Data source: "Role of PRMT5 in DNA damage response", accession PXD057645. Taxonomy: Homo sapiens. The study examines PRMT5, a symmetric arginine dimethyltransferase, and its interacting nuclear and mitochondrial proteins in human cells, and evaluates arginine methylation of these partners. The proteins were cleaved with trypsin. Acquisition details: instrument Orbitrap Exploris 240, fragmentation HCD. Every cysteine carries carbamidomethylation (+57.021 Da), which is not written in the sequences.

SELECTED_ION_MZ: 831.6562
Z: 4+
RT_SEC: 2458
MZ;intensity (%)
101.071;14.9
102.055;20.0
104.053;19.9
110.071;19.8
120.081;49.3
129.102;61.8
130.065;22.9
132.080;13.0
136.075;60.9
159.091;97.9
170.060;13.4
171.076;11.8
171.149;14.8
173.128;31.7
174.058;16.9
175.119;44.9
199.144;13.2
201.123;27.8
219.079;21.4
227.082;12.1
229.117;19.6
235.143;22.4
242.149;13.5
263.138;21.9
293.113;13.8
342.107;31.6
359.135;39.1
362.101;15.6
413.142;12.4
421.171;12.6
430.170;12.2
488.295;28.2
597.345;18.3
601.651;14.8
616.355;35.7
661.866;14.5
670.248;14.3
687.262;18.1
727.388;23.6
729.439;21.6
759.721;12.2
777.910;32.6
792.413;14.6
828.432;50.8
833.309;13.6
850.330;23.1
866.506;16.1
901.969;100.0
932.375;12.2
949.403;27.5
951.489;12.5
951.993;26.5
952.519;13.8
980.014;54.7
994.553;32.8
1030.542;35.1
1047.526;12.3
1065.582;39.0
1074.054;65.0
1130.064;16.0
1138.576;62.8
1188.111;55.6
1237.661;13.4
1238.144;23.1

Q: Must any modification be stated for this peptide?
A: No reportable modification.

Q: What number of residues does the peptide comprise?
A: Its length is 32 residues.

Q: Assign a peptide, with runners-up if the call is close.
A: WGDAGAEYVVESTGVFTTMEKAGAHLQGGAKR
ID confidence: confident

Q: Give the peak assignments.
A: imm(Q) 101.071; imm(E) 102.055; imm(M) 104.053; imm(H) 110.071; imm(F) 120.081; imm(Y) 136.075; imm(W) 159.091; internal VV-CO 171.149; y1 175.119; internal VV 199.144; internal VE-CO 201.123; internal VE 229.117; internal YV-CO 235.143; internal LQ 242.149; internal YV 263.138; internal EY 293.113; b3 359.135; internal GAEY 421.171; b4 430.170; y5 488.295; y12^2 597.345; y17^3 601.651; y6 616.355; y13^2 661.866; b7 687.262; y14^2 727.388; y7 729.439; y15^2 777.910; y23^3 792.413; y16^2 828.432; b8 850.330; y8 866.506; y17^2 901.969; b9 949.403; y18^2 951.489; y18^2 isotope 951.993; y19^2 980.014; y10 994.553; y20^2 1030.542; y11 1065.582; y21^2 1074.054; y22-NH3^2 1130.064; y22^2 1138.576; y23^2 1188.111; y24^2 1237.661

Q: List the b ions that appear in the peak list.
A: b3, b4, b7, b8 and b9.

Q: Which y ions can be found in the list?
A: y1, y5, y6, y7, y8, y10, y11, y12, y13, y14, y15, y16, y17, y18, y19, y20, y21, y22, y23 and y24.

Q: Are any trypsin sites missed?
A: Cleavage was missed after K21 and K31, for a total of 2.

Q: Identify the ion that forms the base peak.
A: What appears at m/z 901.969 is y17^2, namely the last 17 residues (FTTMEKAGAHLQGGAKR), charge 2+.